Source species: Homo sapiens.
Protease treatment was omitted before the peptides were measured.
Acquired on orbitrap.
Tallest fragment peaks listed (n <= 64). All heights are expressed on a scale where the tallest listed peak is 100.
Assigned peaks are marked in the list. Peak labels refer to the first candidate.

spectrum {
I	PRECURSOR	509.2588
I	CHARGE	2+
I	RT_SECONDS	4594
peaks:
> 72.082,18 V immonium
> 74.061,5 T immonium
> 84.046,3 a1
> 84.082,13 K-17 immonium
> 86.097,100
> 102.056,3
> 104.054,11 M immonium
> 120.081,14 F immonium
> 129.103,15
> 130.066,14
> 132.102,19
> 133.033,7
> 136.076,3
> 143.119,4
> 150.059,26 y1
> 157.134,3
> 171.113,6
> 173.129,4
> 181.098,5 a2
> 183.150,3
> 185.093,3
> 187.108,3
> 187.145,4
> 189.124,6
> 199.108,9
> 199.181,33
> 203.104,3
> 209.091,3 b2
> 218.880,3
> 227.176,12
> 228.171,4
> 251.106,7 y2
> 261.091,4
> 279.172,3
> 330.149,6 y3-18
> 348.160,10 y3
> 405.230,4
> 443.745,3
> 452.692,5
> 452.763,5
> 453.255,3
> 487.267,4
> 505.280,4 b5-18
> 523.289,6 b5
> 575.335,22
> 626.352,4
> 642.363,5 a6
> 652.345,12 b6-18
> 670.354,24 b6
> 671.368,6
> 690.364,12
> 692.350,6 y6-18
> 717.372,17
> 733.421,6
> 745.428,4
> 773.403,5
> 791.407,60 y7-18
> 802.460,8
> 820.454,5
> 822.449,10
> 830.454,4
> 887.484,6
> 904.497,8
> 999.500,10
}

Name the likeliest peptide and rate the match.
[Gln->pyro-Glu]-QPVKSFPTM
Estimated confidence: 0.99

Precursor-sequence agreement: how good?
The calculated m/z is 509.2573, so the error is +2.9 ppm.

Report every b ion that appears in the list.
b2, b5 and b6.